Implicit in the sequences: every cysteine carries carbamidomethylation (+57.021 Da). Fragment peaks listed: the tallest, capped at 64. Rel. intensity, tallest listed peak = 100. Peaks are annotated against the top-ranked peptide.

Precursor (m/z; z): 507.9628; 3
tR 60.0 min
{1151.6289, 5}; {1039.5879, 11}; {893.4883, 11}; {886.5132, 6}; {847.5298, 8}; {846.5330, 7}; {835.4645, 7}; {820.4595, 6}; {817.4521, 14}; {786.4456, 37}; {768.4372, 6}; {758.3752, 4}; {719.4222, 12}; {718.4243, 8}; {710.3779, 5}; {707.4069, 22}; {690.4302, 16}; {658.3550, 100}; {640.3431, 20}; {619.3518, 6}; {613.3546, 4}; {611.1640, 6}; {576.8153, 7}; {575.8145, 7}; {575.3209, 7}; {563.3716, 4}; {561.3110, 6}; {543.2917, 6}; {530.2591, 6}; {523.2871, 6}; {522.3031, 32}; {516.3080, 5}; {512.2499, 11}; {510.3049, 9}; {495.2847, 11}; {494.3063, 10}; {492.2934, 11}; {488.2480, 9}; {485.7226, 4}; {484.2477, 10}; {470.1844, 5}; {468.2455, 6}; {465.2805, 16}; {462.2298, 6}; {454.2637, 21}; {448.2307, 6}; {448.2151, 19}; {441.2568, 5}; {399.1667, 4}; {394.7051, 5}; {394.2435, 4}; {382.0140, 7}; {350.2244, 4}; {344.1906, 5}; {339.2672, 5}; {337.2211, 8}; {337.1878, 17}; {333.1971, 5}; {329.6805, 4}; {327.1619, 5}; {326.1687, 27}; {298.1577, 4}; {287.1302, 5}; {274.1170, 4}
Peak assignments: {"int. PLD": 326.17, "y5++": 329.68, "y2+": 333.20, "b3-H2O+": 337.22, "y3+": 448.22, "int. KPLD": 454.26, "b4-H2O+": 465.28, "int. PLDW": 512.25, "b5-H2O+": 522.30, "b5-NH3+": 523.29, "y4-H2O+": 543.29, "y4+": 561.31, "y10-H2O++": 575.32, "y10-NH3++": 575.81, "b6-H2O+": 619.35, "y5-H2O+": 640.34, "y5+": 658.36, "b7-H2O+": 718.42, "b7-NH3+": 719.42, "y6-H2O+": 768.44, "y6+": 786.45, "b8-H2O+": 846.53, "y9+": 1039.59}
ID: QLLQGPVKPLDWK 99%
PTMs: none
Theoretical neutral mass: 1520.8715 Da
Share of listed intensity explained: 56%
Bonds covered: 6 of 12
Neutral mass: 1520.867 Da
Order not fixed by the main ion series: Q1-Q4, G5-V7, W12-K13

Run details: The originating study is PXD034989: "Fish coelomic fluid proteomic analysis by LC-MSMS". The peptides result from digestion with trypsin. Mass spectrometer used: timsTOF Pro.